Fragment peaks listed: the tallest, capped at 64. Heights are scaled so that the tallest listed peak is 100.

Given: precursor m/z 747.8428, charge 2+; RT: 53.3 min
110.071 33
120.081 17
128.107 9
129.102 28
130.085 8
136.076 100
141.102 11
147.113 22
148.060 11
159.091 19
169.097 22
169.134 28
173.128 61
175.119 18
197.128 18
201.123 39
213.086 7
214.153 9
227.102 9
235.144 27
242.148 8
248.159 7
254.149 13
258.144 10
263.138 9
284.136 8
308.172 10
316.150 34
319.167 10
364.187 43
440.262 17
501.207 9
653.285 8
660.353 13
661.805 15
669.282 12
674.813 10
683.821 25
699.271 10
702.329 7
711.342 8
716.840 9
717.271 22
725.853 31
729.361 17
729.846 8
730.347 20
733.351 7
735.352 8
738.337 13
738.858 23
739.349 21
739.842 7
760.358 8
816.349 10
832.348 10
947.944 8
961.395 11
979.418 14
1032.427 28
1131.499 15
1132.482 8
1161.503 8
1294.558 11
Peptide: SLYVAEYHSEPAE (very high, 99%)
Mods: none; Formula: C67H95N15O24; Mass error: +2.4 ppm; Share of listed intensity explained: 38%; Cleavages seen: 8 of 12; Protein's organism: Mus musculus; Peptide ends: one end was not made by the enzyme; Order taken from the database: S1-L2, H8-E10, P11-A12
Peak labels:
110.071 33 imm H
120.081 17 ?
128.107 9 ?
129.102 28 ?
130.085 8 ?
136.076 100 imm Y
141.102 11 ?
147.113 22 ?
148.060 11 y1
159.091 19 ?
169.097 22 ?
169.134 28 ?
173.128 61 a2
175.119 18 ?
197.128 18 ?
201.123 39 b2
213.086 7 ?
214.153 9 ?
227.102 9 ?
235.144 27 ?
242.148 8 ?
248.159 7 ?
254.149 13 ?
258.144 10 ?
263.138 9 ?
284.136 8 ?
308.172 10 ?
316.150 34 y3
319.167 10 ?
364.187 43 b3
440.262 17 ?
501.207 9 int(AEYH)
653.285 8 ?
660.353 13 ?
661.805 15 ?
669.282 12 y6
674.813 10 ?
683.821 25 ?
699.271 10 ?
702.329 7 ?
711.342 8 ?
716.840 9 ?
717.271 22 ?
725.853 31 ?
729.361 17 ?
729.846 8 ?
730.347 20 ?
733.351 7 ?
735.352 8 ?
738.337 13 ?
738.858 23 ?
739.349 21 ?
739.842 7 ?
760.358 8 ?
816.349 10 ?
832.348 10 y7
947.944 8 ?
961.395 11 y8
979.418 14 ?
1032.427 28 y9
1131.499 15 y10
1132.482 8 ?
1161.503 8 ?
1294.558 11 y11

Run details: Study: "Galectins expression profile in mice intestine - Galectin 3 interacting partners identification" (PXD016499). Origin (species): Mus musculus. Sample details: strain: C57BL/6; material: jejunum enterocytes. The proteins were cleaved with trypsin. Fragmentation | HCD.